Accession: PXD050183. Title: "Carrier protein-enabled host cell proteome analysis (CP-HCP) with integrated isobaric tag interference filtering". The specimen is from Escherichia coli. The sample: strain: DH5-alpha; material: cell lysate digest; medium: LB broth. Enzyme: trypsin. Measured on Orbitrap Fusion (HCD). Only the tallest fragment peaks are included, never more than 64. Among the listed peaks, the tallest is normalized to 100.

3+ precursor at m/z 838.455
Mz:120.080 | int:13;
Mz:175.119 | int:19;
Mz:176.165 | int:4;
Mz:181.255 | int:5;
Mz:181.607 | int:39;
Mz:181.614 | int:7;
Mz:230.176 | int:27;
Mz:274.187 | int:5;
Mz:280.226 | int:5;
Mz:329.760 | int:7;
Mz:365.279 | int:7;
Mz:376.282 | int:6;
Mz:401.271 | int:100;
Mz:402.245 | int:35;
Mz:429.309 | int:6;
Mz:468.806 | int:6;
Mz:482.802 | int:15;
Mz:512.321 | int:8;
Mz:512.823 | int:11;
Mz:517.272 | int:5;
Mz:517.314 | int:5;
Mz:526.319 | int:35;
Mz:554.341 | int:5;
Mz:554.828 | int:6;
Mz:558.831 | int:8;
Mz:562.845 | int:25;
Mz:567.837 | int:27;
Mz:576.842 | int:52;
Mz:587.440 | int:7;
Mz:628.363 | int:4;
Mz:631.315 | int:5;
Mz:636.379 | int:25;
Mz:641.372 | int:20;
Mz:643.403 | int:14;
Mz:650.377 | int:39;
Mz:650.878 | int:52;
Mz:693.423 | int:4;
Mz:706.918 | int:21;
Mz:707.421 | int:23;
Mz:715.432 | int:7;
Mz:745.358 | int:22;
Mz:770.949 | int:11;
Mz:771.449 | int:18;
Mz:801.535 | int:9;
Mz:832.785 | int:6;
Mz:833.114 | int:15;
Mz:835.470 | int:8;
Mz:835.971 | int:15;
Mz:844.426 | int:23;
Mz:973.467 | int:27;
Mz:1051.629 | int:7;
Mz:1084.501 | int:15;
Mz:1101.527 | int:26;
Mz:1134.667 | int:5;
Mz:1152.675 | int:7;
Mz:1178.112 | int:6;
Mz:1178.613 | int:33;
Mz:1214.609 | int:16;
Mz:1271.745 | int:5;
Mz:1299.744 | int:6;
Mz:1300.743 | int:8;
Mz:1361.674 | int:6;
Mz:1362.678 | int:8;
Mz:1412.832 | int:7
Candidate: (tmt)-K(tmt)VDYSTFLQEVNNDQVR, probability 99%
Modified residues: a TMT 6/10/11-plex tag on the N-terminus and a TMT 6/10/11-plex tag on K1
Molecular formula: C105[13C]8H179N27[15N]2O35
Monoisotopic mass: 2512.3327 Da
Intensity explained: 73%
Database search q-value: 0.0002
From protein: ATP-dependent zinc metalloprotease FtsH (ftsH, Q8X9L0)
Protein positions: 31-47
Taxon: Escherichia coli
Peak labels:
120.080  imm(F)
175.119  y1
274.187  y2
401.271  b3++
402.245  y3
482.802  b4++
517.272  y4
517.314  b5-H2O++
526.319  b5++
567.837  b6-H2O++
576.842  b6++
587.440  b1
631.315  y5
641.372  b7-H2O++
650.377  b7++
650.878  b7++ 13C
706.918  b8++
707.421  b8++ 13C
745.358  y6
770.949  b9++
771.449  b9++ 13C
801.535  b3
832.785  precursor-NH3+++
833.114  precursor-NH3+++ 13C
835.470  b10++
835.971  b10++ 13C
844.426  y7
973.467  y8
1051.629  b5
1084.501  y9-NH3
1101.527  y9
1134.667  b6-H2O
1152.675  b6
1214.609  y10
1271.745  a7
1299.744  b7
1300.743  b7 13C
1361.674  y11
1362.678  y11 13C
1412.832  b8